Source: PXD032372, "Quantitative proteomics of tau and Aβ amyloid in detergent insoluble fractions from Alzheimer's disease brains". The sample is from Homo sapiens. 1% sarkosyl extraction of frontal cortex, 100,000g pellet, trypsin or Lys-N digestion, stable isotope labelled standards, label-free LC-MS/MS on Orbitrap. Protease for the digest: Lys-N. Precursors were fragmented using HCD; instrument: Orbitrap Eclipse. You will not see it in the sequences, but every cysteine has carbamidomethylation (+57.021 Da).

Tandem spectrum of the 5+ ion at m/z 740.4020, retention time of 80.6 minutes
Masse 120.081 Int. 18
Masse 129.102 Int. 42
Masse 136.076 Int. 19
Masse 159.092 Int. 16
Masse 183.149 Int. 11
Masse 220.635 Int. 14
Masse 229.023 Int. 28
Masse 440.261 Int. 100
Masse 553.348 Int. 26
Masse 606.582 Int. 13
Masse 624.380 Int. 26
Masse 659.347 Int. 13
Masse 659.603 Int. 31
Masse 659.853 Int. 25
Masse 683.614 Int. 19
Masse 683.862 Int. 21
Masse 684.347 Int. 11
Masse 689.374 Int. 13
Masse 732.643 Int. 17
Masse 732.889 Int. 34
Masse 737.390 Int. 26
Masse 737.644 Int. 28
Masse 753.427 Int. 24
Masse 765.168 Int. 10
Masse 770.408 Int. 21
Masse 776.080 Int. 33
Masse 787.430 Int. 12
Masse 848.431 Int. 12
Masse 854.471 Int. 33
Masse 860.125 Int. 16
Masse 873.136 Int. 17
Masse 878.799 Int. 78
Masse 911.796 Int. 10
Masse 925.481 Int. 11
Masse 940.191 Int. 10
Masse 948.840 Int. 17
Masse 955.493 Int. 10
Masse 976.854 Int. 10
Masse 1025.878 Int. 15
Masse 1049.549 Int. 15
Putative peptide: KLRRESWEREVKQLQEETPPGGPLTEALPPAR
Assignment confidence: 0.90
Modifications: none; Theoretical neutral mass: 3696.9700 Da; Explained intensity: 42%; Bond coverage: 8 of 31; Protein: NADH dehydrogenase [ubiquinone] 1 beta subcomplex subunit 9 (NDUFB9, Q9Y6M9); Location: 127-158; Precursor neutral mass: 3696.974 Da; Stretches of unproven order: K1-S6, W7-T18, P19-G22, P23-L24, P29-R32
Fragment ions:
  440.261 y4
  220.635 y4^2
  553.348 y5
  624.380 y6
  753.427 y7
  854.471 y8
  976.854 y26^3
  776.080 b18^3
  878.799 b22^3
  948.840 b24^3
  159.092 immonium W